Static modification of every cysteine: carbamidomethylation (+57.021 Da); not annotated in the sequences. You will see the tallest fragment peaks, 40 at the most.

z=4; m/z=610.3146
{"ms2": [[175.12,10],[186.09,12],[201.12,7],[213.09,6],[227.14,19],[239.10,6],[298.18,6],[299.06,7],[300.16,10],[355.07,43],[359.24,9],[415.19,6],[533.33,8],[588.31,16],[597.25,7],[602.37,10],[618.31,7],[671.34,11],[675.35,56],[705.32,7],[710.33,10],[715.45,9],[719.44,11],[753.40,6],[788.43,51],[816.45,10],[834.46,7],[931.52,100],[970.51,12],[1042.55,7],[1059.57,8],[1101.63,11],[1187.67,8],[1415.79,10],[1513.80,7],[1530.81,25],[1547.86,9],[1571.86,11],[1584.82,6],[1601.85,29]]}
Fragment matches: y1 +R = 175.12, y3 +AL = 359.24, y5 +ND = 588.31, y6 +S = 675.35, y7 +L = 788.43, b2 +AN = 186.09, b15-17(2+) = 710.33, internal-DAL = 300.16
Call: ANYSNPPAHGASVVATILSNDALR - 0.90
Modifications: none
Mass error: -2.3 ppm
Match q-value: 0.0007
Observed mass: 2437.229 Da
Residues the ladder does not order: A1-N2, Y3-I17, N20-D21, A22-L23

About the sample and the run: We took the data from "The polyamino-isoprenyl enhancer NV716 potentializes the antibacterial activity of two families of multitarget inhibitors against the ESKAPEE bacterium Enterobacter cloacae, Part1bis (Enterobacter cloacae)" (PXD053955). The sample was obtained from Enterobacter cloacae. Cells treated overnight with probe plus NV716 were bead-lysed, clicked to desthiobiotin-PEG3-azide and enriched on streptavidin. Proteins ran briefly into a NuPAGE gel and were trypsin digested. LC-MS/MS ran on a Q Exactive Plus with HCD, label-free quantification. Experimental condition: strain: ATCC 23355; material: cell lysate; extract: streptavidin enrichment of click-labelled proteins. Digested with trypsin. The instrument used was Q Exactive Plus. Peaks come from MaxQuant's processed lists, in which most multiply charged fragments are given as 1+.